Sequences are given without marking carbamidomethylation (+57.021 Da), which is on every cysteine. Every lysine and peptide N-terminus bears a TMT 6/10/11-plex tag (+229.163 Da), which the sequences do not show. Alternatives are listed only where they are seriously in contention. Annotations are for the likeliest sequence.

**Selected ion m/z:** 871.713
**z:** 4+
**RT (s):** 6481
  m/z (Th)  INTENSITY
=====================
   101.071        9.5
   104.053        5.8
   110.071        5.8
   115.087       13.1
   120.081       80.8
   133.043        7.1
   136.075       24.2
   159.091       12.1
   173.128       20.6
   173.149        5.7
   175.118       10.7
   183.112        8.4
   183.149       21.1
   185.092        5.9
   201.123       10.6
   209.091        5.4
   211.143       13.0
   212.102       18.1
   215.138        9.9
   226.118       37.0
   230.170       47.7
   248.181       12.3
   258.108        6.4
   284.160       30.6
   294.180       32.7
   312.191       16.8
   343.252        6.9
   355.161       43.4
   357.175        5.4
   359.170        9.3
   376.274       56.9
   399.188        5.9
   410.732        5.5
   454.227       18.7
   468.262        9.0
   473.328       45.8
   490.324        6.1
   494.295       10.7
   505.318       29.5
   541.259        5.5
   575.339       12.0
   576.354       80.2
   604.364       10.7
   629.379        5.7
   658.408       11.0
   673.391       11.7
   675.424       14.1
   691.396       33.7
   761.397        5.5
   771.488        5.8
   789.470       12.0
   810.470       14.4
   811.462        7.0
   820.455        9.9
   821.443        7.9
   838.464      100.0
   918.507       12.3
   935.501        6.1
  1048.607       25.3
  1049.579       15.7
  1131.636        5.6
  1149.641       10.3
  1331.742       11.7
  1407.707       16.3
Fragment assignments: 376.274 y1, 505.318 y2, 576.354 y3, 675.424 y4, 789.470 y5, 918.507 y6, 1407.707 y10, 343.252 b1, 490.324 b2, 604.364 b3, 691.396 b4, 838.464 b5, 935.501 b6, 1048.607 b7, 1149.641 b8, 658.408 y4-NH3, 673.391 b4-H2O, 820.455 b5-H2O, 821.443 b5-NH3, 1131.636 b8-H2O, 1331.742 b10-H2O, 810.470 a5, 173.128 int TV-CO, 183.112 int TV-H2O, 183.149 int PI-CO, 185.092 int SP, 201.123 int TV, 211.143 int PI, 212.102 int PN, 215.138 int IT, 226.118 int PQ, 258.108 int QE, 294.180 int PIT-H2O, 312.191 int PIT, 355.161 int PQE, 357.175 int QEV, 359.170 int PNF, 454.227 int VPQE, 541.259 int PQEVS, 101.071 Imm-Q, 104.053 Imm-M, 120.081 Imm-F, 230.170 cleaved tag
Best hit: LFNSFPITVTVPQEVSSPNFMENVAEK as its M+1 isotope (0.90)
Molecular formula: C153[13C]8H250N34[15N]2O47S
Matched intensity: 78%
Backbone bonds with an ion: 15 of 26
Measured neutral mass: 3482.823 Da (M+1 peak)
Order taken from the database: V9-S17, P18-M21

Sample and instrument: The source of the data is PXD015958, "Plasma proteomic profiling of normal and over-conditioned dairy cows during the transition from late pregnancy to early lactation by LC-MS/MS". The sample was prepared from Bos taurus. The sample: strain: Holstein; material: blood plasma. Protease for the digest: trypsin. The mass spectrometer was Q Exactive Plus.